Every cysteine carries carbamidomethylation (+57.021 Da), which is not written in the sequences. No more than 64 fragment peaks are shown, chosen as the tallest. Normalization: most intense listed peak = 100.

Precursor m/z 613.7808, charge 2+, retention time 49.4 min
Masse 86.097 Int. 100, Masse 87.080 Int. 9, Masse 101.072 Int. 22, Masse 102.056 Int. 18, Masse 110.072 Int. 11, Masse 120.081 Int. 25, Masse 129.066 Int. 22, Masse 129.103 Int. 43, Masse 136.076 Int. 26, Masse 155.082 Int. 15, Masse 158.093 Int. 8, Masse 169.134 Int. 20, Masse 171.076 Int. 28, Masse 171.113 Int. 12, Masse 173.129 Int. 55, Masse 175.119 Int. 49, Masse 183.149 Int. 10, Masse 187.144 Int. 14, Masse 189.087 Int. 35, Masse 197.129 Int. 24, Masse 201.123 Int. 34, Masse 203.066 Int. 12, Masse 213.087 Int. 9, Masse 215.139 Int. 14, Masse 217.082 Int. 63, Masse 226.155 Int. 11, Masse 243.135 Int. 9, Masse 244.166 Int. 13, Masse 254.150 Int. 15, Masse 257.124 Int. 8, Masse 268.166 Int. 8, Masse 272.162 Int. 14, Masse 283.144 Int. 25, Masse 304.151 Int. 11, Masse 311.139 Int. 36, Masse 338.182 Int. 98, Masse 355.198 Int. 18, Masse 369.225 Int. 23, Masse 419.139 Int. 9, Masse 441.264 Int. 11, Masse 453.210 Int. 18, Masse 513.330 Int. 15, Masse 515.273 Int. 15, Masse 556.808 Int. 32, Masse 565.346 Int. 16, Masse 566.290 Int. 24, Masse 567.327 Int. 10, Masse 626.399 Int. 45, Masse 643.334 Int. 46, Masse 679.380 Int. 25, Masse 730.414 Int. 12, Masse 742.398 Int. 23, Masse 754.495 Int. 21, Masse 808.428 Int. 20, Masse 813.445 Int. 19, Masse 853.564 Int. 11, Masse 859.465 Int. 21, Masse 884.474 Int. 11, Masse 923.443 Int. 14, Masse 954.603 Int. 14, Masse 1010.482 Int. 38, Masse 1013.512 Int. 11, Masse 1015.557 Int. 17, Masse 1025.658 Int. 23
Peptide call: TDSDELLDYR - confident, 99%
Elemental formula: C51H79N13O22; Error: +0.6 ppm; Share of listed intensity explained: 37%; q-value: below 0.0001; Protein match: TonB-dependent siderophore receptor (Pden_3007, A1B6E6); Residues: 371-380; Observed mass: 1225.547 Da; Order not fixed by the main ion series: T1-D2
Fragment ions:
- 175.119: y1
- 338.182: y2
- 453.210: y3
- 566.290: y4
- 679.380: y5
- 808.428: y6
- 923.443: y7
- 1010.482: y8
- 217.082: b2
- 419.139: b4
- 158.093: y1-NH3
- 189.087: a2
- 86.097: imm L/I
- 102.056: imm E
- 136.076: imm Y
Likely co-fragmented peptide: LTEAAVGAPGWR [z=2] - b2 215.139, y4 515.273, y6 643.334, y7 742.398, y9 884.474, y10 1013.512

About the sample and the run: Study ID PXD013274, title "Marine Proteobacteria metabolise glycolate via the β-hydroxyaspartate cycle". Sampled organism(s): Paracoccus denitrificans PD1222. Recorded for this sample: strain: PD1222; material: cells; time: mid-exponential phase; extract: SDS lysate, tryptic peptides (SP3). The sample was digested using trypsin. The mass spectrometer used for acquisition was Q Exactive.